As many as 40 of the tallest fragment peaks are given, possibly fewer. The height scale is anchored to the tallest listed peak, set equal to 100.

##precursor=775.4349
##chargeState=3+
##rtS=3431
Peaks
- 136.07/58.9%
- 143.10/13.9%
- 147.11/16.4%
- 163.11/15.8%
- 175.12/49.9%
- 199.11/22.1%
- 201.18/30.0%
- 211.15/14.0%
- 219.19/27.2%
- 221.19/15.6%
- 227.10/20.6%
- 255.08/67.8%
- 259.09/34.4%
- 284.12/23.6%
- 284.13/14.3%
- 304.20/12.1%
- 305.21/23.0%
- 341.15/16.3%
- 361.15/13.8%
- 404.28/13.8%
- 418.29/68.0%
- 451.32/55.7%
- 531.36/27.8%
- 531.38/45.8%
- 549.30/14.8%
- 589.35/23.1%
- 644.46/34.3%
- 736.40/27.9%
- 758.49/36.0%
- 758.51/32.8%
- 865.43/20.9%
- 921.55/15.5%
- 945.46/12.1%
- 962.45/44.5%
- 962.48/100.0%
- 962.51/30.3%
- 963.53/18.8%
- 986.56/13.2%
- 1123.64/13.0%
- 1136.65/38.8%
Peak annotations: 175.12: y1, 736.40: y6, 865.43: y7, 962.48: y8, 418.29: b1, 531.38: b2, 644.46: b3, 758.51: b4, 921.55: b5, 1136.65: b7, 945.46: y8-NH3, 284.12: internal PEG, 136.07: immonium Y
Peptide matches:
1) (itraq8)-LLLNYTNLIPEGLYLDR, 0.99
PTMs: an iTRAQ 8-plex tag on the N-terminus
Molecular formula: C101[13C]7H174N25[15N]O30
Calculated monoisotopic mass: 2323.3094 Da
Mass error: -11.4 ppm
Bond coverage: 10 of 16
From protein: ABC1 atypical kinase-like domain-containing protein (Ahy_B10g106113, A0A444X9V4)
Residues: 355-371
Observed mass: 2323.283 Da
Residues the ladder does not order: T6-N7, G12-D16

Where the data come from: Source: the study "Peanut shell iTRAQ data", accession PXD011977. The sample analysed here came from Arachis hypogaea. Sample details: run type: fraction series; material: shell; extract: high-pH reversed-phase peptide fraction; itraq channels: mixed treatment conditions. Protein digestion was performed with trypsin. Run on TripleTOF 5600.